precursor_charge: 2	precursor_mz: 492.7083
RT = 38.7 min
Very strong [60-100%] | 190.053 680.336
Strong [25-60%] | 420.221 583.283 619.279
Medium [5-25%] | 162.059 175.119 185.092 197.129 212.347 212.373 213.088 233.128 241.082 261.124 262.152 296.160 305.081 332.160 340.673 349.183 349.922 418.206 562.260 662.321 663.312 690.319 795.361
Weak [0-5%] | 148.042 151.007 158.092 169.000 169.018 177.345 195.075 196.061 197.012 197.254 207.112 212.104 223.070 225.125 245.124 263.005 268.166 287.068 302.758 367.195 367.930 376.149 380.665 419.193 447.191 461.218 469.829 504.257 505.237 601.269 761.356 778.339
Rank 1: [Acetyl]-M[Oxidation]DPYASSR
Probability correct: 99%
Molecular formula: C40H61N11O16S
Bonds covered: 7 of 7
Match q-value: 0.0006
Protein: Uncharacterized protein (CHLRE_11g467752v5, A8JBY9)
Organism: Chlamydomonas reinhardtii
Precursor neutral mass: 983.402 Da
Marked peaks: {"y1-NH3": 158.092, "a1": 162.059, "y1": 175.119, "internal DP-CO": 185.092, "b1": 190.053, "internal DP": 213.088, "internal PY-CO": 233.128, "b2-CH4SO": 241.082, "y2-NH3": 245.124, "internal PY": 261.124, "y2": 262.152, "b2-H2O": 287.068, "b2": 305.081, "y3-NH3": 332.160, "y6++": 340.673, "y3": 349.183, "internal DPY": 376.149, "internal PYAS": 419.193, "y4": 420.221, "internal DPYA": 447.191, "y5": 583.283, "y6-H2O": 662.321, "y6-NH3": 663.312, "y6": 680.336, "y7-NH3": 778.339, "y7": 795.361}

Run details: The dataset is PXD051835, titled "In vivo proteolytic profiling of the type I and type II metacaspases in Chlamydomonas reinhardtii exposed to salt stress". Derived from Chlamydomonas reinhardtii. The protease used was trypsin. Fragment spectra were generated by HCD and measured on Q Exactive HF.